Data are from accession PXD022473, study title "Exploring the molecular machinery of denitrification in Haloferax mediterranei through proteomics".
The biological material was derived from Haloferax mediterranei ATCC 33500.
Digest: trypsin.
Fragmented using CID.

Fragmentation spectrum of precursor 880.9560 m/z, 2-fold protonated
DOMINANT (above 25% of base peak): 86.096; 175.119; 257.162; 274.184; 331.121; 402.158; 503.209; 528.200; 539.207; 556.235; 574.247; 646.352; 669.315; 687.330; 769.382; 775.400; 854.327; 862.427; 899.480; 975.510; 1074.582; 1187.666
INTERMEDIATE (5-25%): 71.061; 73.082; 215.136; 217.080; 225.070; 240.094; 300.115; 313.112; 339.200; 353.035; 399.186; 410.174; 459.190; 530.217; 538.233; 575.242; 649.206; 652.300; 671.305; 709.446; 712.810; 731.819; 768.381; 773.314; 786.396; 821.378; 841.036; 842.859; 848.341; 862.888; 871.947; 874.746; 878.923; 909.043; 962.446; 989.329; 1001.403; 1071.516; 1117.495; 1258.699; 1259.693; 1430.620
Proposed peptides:
- DTNATAIVLSESDGLVR	0.99
Modifications: none
Calculated mass: 1759.8952 Da
Share of listed intensity explained: 59%
Backbone bonds with an ion: 12 of 16
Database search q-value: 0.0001
Protein: Diadenylate cyclase (dacZ, I3R5F0)
Location: 237-253
Protein's organism: Haloferax mediterranei
Precursor neutral mass: 1759.897 Da
Interpreted peaks: 86.096 Imm-L/I; 175.119 y1; 217.080 b2; 257.162 y2-NH3; 274.184 y2; 313.112 b3-H2O; 331.121 b3; 402.158 b4; 503.209 b5; 556.235 b6-H2O; 574.247 b6; 646.352 y6; 669.315 b7-H2O; 687.330 b7; 768.381 b8-H2O; 769.382 b8-NH3; 775.400 y7; 786.396 b8; 862.427 y8; 871.947 prec-H2O 2+; 899.480 b9; 975.510 y9; 1074.582 y10; 1187.666 y11; 1258.699 y12; 1259.693 y12 isotope